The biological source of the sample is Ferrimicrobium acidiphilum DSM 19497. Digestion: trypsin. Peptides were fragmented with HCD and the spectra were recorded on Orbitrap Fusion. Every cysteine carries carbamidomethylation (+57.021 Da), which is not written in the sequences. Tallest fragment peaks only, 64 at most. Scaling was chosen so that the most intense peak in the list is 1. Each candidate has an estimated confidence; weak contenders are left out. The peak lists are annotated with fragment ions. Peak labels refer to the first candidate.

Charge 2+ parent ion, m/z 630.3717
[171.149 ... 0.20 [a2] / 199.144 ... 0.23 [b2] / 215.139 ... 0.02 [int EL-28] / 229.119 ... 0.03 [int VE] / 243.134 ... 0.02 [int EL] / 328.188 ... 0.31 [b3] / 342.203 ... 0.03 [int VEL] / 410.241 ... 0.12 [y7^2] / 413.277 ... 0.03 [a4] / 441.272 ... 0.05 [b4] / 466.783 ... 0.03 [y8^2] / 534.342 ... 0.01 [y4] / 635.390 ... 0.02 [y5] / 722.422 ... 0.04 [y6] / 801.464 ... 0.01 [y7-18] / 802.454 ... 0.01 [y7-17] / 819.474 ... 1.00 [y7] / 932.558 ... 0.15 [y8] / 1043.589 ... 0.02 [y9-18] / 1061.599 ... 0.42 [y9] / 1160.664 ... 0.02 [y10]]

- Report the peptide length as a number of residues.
  Peptide length = 11 residues.

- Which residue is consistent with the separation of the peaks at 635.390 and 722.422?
  gap=87.032; residue=serine (S); residue mass=87.032

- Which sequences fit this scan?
  VVELPSTFVLR
Estimated confidence: 99%

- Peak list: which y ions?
  y4, y5, y6, y7, y8, y9 and y10.

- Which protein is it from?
  Antibiotic biosynthesis monooxygenase (FEAC_25900, A0A0D8FQZ0), residues 43 to 53.

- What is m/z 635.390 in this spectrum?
  m/z 635.390 is due to y5, that is, the last 5 residues (TFVLR), charge 1+.